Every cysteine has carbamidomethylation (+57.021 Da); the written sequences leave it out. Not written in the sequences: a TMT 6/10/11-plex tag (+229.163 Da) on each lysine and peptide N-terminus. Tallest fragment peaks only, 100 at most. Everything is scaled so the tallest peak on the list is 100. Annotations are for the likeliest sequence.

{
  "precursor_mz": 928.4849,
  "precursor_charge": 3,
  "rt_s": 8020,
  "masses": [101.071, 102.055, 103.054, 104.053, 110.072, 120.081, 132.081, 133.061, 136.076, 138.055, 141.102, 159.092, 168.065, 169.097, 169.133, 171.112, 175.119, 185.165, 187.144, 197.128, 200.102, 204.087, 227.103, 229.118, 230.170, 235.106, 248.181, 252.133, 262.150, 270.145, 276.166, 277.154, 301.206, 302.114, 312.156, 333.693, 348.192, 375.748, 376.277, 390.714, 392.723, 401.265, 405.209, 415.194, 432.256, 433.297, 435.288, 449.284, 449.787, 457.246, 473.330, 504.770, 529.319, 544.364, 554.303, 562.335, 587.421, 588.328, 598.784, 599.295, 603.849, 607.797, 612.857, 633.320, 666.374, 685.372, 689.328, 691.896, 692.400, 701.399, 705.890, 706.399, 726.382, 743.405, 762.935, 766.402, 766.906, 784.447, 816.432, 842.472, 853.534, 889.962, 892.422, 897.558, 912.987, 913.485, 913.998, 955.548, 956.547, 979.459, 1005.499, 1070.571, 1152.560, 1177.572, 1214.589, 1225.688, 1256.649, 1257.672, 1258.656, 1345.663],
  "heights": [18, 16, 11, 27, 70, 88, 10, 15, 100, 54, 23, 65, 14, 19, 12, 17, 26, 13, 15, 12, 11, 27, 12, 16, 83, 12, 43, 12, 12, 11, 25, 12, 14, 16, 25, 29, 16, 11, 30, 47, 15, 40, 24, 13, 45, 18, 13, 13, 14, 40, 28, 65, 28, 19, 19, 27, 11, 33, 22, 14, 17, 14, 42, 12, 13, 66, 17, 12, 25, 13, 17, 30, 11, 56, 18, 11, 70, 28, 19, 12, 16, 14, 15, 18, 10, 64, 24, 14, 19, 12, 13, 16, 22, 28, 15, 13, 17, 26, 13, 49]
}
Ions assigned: 175.119 y1 | 276.166 y2 | 405.209 y3 | 633.320 y5 | 892.422 y7 | 1005.499 y8 | 1152.560 y9 | 401.265 b3²⁺ | 588.328 b6²⁺ | 766.906 b9²⁺ | 816.432 b10²⁺ | 101.071 imm Q | 102.055 imm E | 104.053 imm M | 120.081 imm F | 230.170 intact tag
Top candidate: VKDMENLEDVFIQMLDETR, probability 0.99
Modified residues: only the fixed ones | Chemical formula: C115[13C]8H201N27[15N]2O39S2 | Calculated mass: 2782.4287 Da | Mass error: +1.5 ppm | Backbone bonds with an ion: 10 of 18 | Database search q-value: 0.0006 | Protein match: Complement factor B (CFB, A0A8C0RS56) | Organism: Canis lupus | Precursor neutral mass: 2782.433 Da | Stretches of unproven order: V1-D3, M4-N6, L7-D9, Q13-M14, L15-D16
Another precursor seems to contribute: KYFPETWIWDLVPVDLSGR [z=3] - 432.256 y4 | 743.405 y7 | 842.472 y8 | 897.558 b3

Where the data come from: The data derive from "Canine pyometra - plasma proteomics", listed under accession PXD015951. Biological source: Canis lupus familiaris. Digestion protease: trypsin. Spectra from Q Exactive Plus.